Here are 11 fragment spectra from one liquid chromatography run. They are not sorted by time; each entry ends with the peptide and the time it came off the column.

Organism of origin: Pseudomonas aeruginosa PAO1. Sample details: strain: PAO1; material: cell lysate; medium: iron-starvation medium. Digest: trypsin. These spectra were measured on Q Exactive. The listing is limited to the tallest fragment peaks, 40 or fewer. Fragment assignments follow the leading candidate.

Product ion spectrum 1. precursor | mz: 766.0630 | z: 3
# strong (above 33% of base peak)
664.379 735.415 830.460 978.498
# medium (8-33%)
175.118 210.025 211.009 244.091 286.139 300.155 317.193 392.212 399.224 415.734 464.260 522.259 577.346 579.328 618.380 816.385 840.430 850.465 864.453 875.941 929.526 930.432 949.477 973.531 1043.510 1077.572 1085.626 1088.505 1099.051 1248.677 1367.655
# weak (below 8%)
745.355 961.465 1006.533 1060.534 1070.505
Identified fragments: 392.212 is y4 | 618.380 is y6 +IL | 830.460 is y8 +PD | 415.734 is y8^2 | 929.526 is y9 +V | 1085.626 is y11 +GV | 1248.677 is y12 +Y | 840.430 is y15^2 +YMH | 875.941 is y16^2 +A | 949.477 is y17^2 +F | 1099.051 is y20^2 +GEL | 286.139 is b3 +VGE | 399.224 is b4 +L | 1367.655 is b12 | 300.155 is int GEL
Leading candidate: VGELFAYMHYGVVPDILSSAK [99%]
tR = 129.3 min

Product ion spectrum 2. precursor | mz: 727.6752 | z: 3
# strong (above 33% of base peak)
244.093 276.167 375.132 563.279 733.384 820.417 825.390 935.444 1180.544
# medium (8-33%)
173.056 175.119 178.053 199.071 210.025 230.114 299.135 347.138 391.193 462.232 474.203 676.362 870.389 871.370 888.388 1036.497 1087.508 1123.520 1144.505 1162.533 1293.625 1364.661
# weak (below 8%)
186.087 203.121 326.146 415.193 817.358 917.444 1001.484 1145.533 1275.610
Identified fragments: 175.119 is y1 +R | 276.167 is y2 +T | 391.193 is y3 +D | 462.232 is y4 +A | 563.279 is y5 +T | 676.362 is y6 +L | 733.384 is y7 +G | 820.417 is y8 +S | 935.444 is y9 +D | 1036.497 is y10 +T | 1123.520 is y11 +S | 1180.544 is y12 +G | 1293.625 is y13 +L | 1364.661 is y14 +A | 173.056 is b2 +DG | 244.093 is b3 +A | 375.132 is b4 +M | 474.203 is b5 +V | 817.358 is b9 | 888.388 is b10 +A | 1145.533 is b13 +LGS | 1162.533 is y12-H2O | 1275.610 is y13-H2O | 871.370 is b10-NH3 | 347.138 is a4 | 186.087 is int GQ | 230.114 is int SAA
Leading candidate: DGAMVGQSAALGSTDSGLTADTR [99%]
tR = 87.6 min

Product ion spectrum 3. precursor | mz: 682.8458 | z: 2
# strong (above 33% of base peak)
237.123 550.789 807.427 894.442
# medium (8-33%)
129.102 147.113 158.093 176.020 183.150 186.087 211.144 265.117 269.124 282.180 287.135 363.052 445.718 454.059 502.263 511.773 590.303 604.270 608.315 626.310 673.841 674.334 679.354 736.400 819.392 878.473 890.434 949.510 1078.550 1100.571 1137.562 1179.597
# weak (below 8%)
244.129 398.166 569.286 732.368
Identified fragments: 147.113 is y1 +K | 736.400 is y7 | 878.473 is y9 +AA | 949.510 is y10 +A | 1078.550 is y11 +E | 1179.597 is y12 +T | 590.303 is y12^2 | 186.087 is b2 +NA | 287.135 is b3 +T | 129.102 is y1-H2O | 269.124 is b3-H2O | 398.166 is b4-H2O | 158.093 is a2 | 673.841 is precursor-H2O^2 | 674.334 is precursor-NH3^2
Leading candidate: NATEAAAGKGEAFK [99%]
tR = 42.9 min

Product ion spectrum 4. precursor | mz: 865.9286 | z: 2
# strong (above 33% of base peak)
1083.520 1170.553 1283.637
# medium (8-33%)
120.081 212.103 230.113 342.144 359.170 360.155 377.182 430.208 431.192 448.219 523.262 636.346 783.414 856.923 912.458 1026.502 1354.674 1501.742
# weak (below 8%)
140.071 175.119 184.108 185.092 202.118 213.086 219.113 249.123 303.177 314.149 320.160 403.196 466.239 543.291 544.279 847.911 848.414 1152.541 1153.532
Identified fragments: 175.119 is y1 +R | 303.177 is y2 +Q | 466.239 is y3 +Y | 523.262 is y4 +G | 636.346 is y5 +L | 783.414 is y6 +F | 912.458 is y7 +E | 1026.502 is y8 +N | 1083.520 is y9 +G | 1170.553 is y10 +S | 1283.637 is y11 +L | 1354.674 is y12 +A | 1501.742 is y13 +F | 230.113 is b2 +QT | 377.182 is b3 +F | 448.219 is b4 +A | 1152.541 is y10-H2O | 1153.532 is y10-NH3 | 212.103 is b2-H2O | 213.086 is b2-NH3 | 359.170 is b3-H2O | 360.155 is b3-NH3 | 430.208 is b4-H2O | 431.192 is b4-NH3 | 543.291 is b5-H2O | 544.279 is b5-NH3 | 202.118 is a2 | 856.923 is precursor-H2O^2 | 219.113 is int FA | 249.123 is int TF | 320.160 is int TFA | 120.081 is F immonium
Leading candidate: QTFALSGNEFLGYQR [99%]
tR = 110.5 min

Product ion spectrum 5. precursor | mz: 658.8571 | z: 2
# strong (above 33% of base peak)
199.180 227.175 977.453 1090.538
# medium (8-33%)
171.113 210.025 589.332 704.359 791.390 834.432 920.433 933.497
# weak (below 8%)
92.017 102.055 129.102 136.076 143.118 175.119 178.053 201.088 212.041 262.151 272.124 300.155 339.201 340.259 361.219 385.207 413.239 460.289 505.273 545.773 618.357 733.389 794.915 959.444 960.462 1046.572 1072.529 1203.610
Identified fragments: 175.119 is y1 +R | 262.151 is y2 +S | 361.219 is y3 +V | 460.289 is y4 +V | 589.332 is y5 +E | 704.359 is y6 +D | 791.390 is y7 +S | 920.433 is y8 +E | 977.453 is y9 +G | 1090.538 is y10 +L | 545.773 is y10^2 | 227.175 is b2 +LI | 340.259 is b3 +L | 959.444 is y9-H2O | 1072.529 is y10-H2O | 199.180 is a2 | 143.118 is int LG-CO | 171.113 is int LG | 300.155 is int LGE | 413.239 is int ILGE | 102.055 is E immonium
Leading candidate: LILGESDEVVSR [99%]
tR = 81.2 min

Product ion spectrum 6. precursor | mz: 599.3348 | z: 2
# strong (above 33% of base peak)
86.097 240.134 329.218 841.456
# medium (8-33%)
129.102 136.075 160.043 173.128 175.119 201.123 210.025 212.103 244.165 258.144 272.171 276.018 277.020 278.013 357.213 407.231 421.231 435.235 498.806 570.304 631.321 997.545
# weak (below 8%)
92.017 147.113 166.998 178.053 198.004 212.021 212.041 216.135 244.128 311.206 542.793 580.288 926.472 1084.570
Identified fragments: 147.113 is y1 +K | 244.165 is y2 +P | 407.231 is y3 +Y | 631.321 is y5 +SH | 841.456 is y7 +PL | 421.231 is y7^2 | 997.545 is y9 +GV | 1084.570 is y10 +S | 542.793 is y10^2 | 201.123 is b2 +LS | 258.144 is b3 +G | 357.213 is b4 +V | 129.102 is y1-H2O | 240.134 is b3-H2O | 173.128 is a2 | 329.218 is a4 | 244.128 is int SGV | 435.235 is int PLSH | 86.097 is L/I immonium | 136.075 is Y immonium
Leading candidate: LSGVPLSHYPK [99%]
tR = 69.7 min

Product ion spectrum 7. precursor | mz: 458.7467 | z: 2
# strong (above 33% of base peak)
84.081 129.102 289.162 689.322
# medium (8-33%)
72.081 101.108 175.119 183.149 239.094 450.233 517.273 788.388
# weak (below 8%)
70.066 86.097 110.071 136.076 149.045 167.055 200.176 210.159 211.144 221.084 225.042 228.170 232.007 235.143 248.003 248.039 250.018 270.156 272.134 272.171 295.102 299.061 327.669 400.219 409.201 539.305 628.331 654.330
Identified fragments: 175.119 is y1 +R | 289.162 is y2 +N | 517.273 is y4 +ID | 689.322 is y6 +GD | 788.388 is y7 +V | 228.170 is b2 +KV | 400.219 is b4 +GD | 628.331 is b6 +ID | 272.134 is y2-NH3 | 210.159 is b2-H2O | 211.144 is b2-NH3 | 101.108 is a1 | 200.176 is a2 | 450.233 is precursor-NH3^2 | 72.081 is V immonium | 84.081 is K-NH3 immonium | 86.097 is L/I immonium
Leading candidate: KVGDIDNR [99%]
tR = 24.9 min

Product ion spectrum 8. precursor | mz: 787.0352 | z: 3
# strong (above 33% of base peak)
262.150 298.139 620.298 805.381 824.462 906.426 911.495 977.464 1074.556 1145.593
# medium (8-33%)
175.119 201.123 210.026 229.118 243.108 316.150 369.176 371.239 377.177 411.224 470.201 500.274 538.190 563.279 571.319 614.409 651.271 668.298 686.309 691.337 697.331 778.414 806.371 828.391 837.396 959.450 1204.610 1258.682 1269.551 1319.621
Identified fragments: 175.119 is y1 +R | 262.150 is y2 +S | 377.177 is y3 +D | 563.279 is y5 +SV | 620.298 is y6 +G | 691.337 is y7 +A | 805.381 is y8 +N | 906.426 is y9 +T | 977.464 is y10 +A | 1319.621 is y14 | 837.396 is y17^2 +PAW | 243.108 is b3 +AGN | 686.309 is b8 | 1269.551 is b14 | 959.450 is y10-H2O | 828.391 is y17-H2O^2 | 668.298 is b8-H2O | 201.123 is int SI | 470.201 is int PAWD
Leading candidate: AGNADGSIPAWDGGLATNAGSVDSR [99%]
tR = 99.3 min

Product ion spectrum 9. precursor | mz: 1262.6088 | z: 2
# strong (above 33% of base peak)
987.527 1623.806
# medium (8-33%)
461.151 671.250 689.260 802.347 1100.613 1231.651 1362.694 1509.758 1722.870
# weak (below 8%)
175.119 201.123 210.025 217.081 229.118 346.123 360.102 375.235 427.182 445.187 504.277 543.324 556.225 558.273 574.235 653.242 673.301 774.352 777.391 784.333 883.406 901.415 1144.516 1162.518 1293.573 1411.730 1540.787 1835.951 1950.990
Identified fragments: 175.119 is y1 +R | 375.235 is y3 +TV | 504.277 is y4 +E | 777.391 is y6 +C[Carbamidomethyl]L | 987.527 is y8 +PL | 1100.613 is y9 +I | 1231.651 is y10 +M | 1362.694 is y11 +M | 1509.758 is y12 +F | 1623.806 is y13 +N | 1722.870 is y14 +V | 1835.951 is y15 +I | 1950.990 is y16 +D | 229.118 is b2 +EV | 574.235 is b5 +TDE | 689.260 is b6 +D | 802.347 is b7 +I | 901.415 is b8 +V | 1162.518 is b10 +NF | 1293.573 is b11 +M | 427.182 is b4-H2O | 556.225 is b5-H2O | 671.250 is b6-H2O | 784.333 is b7-H2O | 883.406 is b8-H2O | 1144.516 is b10-H2O | 201.123 is a2 | 774.352 is a7 | 217.081 is int TD | 346.123 is int TDE | 360.102 is int DED | 461.151 is int TDED
Leading candidate: EVTDEDIVNFMMIPLC[Carbamidomethyl]LETVR [99%]
tR = 131.3 min

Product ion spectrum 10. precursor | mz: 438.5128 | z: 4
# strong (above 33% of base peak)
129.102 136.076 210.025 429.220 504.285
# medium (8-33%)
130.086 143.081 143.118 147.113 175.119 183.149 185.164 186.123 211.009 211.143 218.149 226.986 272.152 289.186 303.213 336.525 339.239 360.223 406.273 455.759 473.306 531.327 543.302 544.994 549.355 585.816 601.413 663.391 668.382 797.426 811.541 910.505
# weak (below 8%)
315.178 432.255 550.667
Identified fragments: 147.113 is y1 +K | 218.149 is y2 +A | 289.186 is y3 +A | 360.223 is y4 +A | 473.306 is y5 +I | 811.541 is y8 +PIK | 406.273 is y8^2 | 549.355 is y11^2 +TGK | 550.667 is y16^3 | 315.178 is b3 +TGR | 429.220 is b4 +N | 129.102 is y1-H2O | 130.086 is y1-NH3 | 339.239 is int KPI
Leading candidate: TGRNPQTGKPIKIAAAK [99%]
tR = 69.6 min

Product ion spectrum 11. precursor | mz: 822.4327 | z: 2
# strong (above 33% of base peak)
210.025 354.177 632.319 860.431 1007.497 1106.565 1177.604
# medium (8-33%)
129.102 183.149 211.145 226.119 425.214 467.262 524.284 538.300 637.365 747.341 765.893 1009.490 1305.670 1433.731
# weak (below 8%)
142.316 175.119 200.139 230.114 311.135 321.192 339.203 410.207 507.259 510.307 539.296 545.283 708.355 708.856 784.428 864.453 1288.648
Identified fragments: 175.119 is y1 +R | 545.283 is y5 | 632.319 is y6 +S | 747.341 is y7 +D | 860.431 is y8 +L | 1007.497 is y9 +F | 1106.565 is y10 +V | 1177.604 is y11 +A | 1305.670 is y12 +Q | 1433.731 is y13 +Q | 765.893 is y14^2 +P | 211.145 is b2 +LP | 339.203 is b3 +Q | 467.262 is b4 +Q | 538.300 is b5 +A | 637.365 is b6 +V | 784.428 is b7 +F | 1288.648 is y12-NH3 | 708.355 is y13-H2O^2 | 708.856 is y13-NH3^2 | 321.192 is b3-H2O | 183.149 is a2 | 510.307 is a5 | 226.119 is int PQ | 354.177 is int PQQ | 425.214 is int PQQA | 524.284 is int PQQAV
Leading candidate: LPQQAVFLDSPMAAR [99%]
tR = 103.5 min